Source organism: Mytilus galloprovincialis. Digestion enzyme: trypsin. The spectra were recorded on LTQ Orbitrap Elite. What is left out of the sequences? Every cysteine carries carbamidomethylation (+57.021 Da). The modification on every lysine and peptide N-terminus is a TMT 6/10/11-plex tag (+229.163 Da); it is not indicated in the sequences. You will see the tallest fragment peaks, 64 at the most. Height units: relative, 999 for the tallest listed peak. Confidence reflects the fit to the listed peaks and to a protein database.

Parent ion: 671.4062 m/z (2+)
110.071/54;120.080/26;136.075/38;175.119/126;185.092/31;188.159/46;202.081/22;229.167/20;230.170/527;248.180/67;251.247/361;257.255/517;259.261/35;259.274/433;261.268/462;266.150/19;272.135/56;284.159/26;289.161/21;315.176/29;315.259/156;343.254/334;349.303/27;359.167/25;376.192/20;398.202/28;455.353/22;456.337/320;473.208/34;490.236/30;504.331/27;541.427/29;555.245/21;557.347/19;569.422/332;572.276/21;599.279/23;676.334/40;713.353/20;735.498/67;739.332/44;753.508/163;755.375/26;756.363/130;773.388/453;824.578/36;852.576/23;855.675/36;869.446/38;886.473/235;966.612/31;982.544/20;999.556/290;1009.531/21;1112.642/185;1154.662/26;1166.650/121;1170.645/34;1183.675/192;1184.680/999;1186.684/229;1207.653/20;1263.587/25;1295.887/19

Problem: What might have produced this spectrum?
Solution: LILPSVNSNR (confident)

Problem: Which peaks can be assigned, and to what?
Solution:
* 175.119 = y1
* 230.170 = cleaved tag
* 266.150 = int. PSV-H2O
* 272.135 = y2-NH3
* 284.159 = int. PSV
* 289.161 = y2
* 315.259 = a1
* 343.254 = b1
* 359.167 = y3-NH3
* 376.192 = y3
* 398.202 = int. PSVN
* 456.337 = b2
* 473.208 = y4-NH3
* 490.236 = y4
* 541.427 = a3
* 569.422 = b3
* 572.276 = y5-NH3
* 599.279 = int. PSVNSN
* 676.334 = y6
* 735.498 = b5-H2O
* 753.508 = b5
* 755.375 = y7-H2O
* 756.363 = y7-NH3
* 773.388 = y7
* 824.578 = a6
* 852.576 = b6
* 869.446 = y8-NH3
* 886.473 = y8
* 966.612 = b7
* 999.556 = y9

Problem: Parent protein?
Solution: Selenium-binding protein 1 (MGAL_10B044391, A0A8B6CLA2), residues 100 to 109; it is shared, with other genes numbering 1.

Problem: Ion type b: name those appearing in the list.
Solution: b1, b2, b3, b5, b6 and b7.